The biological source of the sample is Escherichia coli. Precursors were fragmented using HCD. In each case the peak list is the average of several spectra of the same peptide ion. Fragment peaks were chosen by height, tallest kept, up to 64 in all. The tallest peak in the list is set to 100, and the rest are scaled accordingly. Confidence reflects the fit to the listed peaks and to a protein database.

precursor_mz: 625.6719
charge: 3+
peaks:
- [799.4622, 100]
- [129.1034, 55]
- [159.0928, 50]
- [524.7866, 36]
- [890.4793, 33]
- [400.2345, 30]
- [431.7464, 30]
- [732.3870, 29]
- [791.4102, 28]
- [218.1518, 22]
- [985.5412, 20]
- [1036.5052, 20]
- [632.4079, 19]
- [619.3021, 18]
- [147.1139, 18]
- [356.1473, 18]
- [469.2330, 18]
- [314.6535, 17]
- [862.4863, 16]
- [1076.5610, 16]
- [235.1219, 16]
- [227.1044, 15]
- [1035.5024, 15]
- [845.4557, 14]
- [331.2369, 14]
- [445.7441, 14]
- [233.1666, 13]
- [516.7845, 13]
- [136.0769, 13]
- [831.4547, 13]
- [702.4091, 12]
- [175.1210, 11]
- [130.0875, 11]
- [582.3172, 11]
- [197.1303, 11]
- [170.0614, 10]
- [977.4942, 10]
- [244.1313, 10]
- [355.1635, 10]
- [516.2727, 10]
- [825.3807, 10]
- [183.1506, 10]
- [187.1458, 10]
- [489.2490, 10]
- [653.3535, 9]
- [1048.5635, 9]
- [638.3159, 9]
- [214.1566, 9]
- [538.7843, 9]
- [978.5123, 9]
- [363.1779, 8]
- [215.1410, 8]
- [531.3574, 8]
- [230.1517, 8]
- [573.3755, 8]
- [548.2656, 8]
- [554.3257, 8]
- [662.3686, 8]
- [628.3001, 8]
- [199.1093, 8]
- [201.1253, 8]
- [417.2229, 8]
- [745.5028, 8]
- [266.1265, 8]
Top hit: RFKTEEVWPEELLAK 0.99
PTMs: none
Calculated mass: 1873.9938 Da
Share of listed intensity explained: 54%
Backbone bonds with an ion: 8 of 14
What each peak is: y7 at 799.4622 | y1-H2O at 129.1034 | Imm-W at 159.0928 | b7 at 890.4793 | y7++ at 400.2345 | b6 at 791.4102 | y2 at 218.1518 | y8 at 985.5412 | y1 at 147.1139 | internal-PEE at 356.1473 | internal-PEEL at 469.2330 | a7 at 862.4863 | b8 at 1076.5610 | internal-PE at 227.1044 | y3 at 331.2369 | b7++ at 445.7441 | y6 at 702.4091 | y1-NH3 at 130.0875 | internal-PEELL at 582.3172 | internal-PEELLA at 653.3535 | a8 at 1048.5635 | b8++ at 538.7843 | internal-KT at 230.1517 | b5 at 662.3686 | internal-PE-CO at 199.1093 | y2-NH3 at 201.1253